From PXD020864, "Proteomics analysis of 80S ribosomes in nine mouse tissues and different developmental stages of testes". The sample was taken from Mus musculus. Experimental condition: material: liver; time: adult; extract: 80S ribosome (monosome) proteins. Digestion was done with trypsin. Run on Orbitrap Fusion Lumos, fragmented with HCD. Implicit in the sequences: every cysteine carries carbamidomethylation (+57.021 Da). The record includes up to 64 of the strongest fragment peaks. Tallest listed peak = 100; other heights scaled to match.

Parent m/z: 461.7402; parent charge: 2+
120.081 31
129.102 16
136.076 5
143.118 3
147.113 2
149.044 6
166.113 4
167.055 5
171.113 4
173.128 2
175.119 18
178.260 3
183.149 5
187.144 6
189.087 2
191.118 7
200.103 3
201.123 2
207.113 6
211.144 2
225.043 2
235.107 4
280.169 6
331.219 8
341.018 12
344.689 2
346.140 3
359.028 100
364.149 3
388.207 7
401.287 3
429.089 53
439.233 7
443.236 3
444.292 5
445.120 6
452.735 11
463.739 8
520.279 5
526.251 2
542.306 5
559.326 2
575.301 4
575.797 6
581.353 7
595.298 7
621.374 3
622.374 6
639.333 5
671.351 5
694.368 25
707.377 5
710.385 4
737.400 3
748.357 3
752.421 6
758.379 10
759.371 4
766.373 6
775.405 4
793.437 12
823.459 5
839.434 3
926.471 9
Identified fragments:
- 175.119: y1
- 331.219: y2
- 559.326: y4
- 280.169: y4^2
- 344.689: y5^2
- 235.107: b2
- 364.149: b3
- 748.357: b6
- 443.236: y3-17
- 542.306: y4-17
- 671.351: y5-17
- 346.140: b3-18
- 207.113: a2
- 452.735: precursor-18^2
- 136.076: immonium Y
Assignment: AYEVERR, probable
Mods: none
Chemical formula: C39H63N13O13
Calculated monoisotopic mass: 921.4668 Da
Error: -1.1 ppm
Matched intensity: 16%
Bond coverage: 4 of 6
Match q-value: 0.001
Protein: Lysine-specific demethylase PHF2 (Phf2, Q9WTU0)
Location: 348-354
Protein's organism: Mus musculus
Looks chimeric with: FAQLSEEHGIVR, charge 3, m/z 462.58; its peaks: y4 444.292, y5 581.353, y7 839.434, y8 926.471